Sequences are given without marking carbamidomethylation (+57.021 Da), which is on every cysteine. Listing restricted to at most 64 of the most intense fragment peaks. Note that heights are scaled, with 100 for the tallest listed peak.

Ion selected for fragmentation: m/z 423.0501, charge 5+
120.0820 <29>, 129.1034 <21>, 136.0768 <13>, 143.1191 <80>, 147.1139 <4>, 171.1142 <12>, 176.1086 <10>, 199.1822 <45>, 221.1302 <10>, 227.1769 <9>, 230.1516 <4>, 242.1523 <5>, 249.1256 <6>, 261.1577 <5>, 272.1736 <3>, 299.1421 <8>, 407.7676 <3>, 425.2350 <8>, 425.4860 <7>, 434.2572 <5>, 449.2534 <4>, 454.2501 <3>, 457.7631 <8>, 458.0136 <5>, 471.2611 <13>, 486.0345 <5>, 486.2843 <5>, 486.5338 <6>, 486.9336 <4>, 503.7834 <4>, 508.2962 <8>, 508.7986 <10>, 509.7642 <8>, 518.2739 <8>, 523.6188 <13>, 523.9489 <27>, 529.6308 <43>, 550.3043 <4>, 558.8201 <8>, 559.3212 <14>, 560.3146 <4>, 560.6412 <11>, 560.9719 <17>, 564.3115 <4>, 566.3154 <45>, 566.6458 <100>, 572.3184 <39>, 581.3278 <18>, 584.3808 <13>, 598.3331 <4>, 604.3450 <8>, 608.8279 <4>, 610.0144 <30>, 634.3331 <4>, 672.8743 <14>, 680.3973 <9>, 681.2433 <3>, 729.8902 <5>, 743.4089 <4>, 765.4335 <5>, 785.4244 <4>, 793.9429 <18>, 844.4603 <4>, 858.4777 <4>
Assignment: GIIIQGGKHRENKVFMRK
P(correct): 0.99
Modified residues: none; Formula: C93H159N31O23S; Mass error: +9.2 ppm; Explained intensity: 41%; Backbone bonds with an ion: 11 of 17; Protein: Neuropilin-1 (NRP1, O14786); Position in protein: 497-514; Taxon: Homo sapiens; Neutral mass: 2110.214 Da
Annotated peaks: 147.1139 -> y1 | 434.2572 -> y3 | 581.3278 -> y4 | 680.3973 -> y5 | 604.3450 -> y9^2 | 672.8743 -> y10^2 | 765.4335 -> y12^2 | 793.9429 -> y13^2 | 529.6308 -> y13^3 | 572.3184 -> y14^3 | 610.0144 -> y15^3 | 171.1142 -> b2 | 129.1034 -> y1-H2O | 785.4244 -> y13-NH3^2 | 143.1191 -> a2 | 471.2611 -> int. ENKV | 120.0820 -> Imm-F

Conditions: Species: Homo sapiens. Proteins were proteolysed with trypsin. Fragmentation | HCD.